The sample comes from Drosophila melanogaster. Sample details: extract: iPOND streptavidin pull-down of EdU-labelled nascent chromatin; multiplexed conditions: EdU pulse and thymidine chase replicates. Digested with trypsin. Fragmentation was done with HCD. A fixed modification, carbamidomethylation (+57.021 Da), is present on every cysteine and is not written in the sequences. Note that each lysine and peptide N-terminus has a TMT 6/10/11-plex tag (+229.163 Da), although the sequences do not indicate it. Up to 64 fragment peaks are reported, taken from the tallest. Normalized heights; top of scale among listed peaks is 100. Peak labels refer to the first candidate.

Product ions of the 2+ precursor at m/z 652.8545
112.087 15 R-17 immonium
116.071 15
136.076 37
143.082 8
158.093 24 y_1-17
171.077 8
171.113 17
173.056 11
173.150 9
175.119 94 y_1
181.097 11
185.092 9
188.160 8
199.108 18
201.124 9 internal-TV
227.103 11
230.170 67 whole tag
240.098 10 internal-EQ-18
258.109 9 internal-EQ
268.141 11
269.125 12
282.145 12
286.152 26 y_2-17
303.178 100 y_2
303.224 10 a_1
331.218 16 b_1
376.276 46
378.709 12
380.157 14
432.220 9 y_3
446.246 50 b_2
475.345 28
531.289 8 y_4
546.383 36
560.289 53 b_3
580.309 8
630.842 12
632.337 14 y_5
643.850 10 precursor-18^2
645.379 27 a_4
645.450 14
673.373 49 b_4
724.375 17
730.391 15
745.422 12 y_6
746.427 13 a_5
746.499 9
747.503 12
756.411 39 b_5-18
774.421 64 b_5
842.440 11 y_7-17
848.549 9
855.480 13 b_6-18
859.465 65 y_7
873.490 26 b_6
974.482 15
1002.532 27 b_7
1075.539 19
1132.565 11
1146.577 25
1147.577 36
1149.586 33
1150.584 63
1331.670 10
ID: TDNLTVEQR, probability 0.99
Modifications: only the fixed ones; Formula: C51[13C]4H94N15[15N]O20; Monoisotopic mass: 1303.6935 Da; Mass error: +0.7 ppm; Explained intensity: 57%; Backbone bonds with an ion: 8 of 8; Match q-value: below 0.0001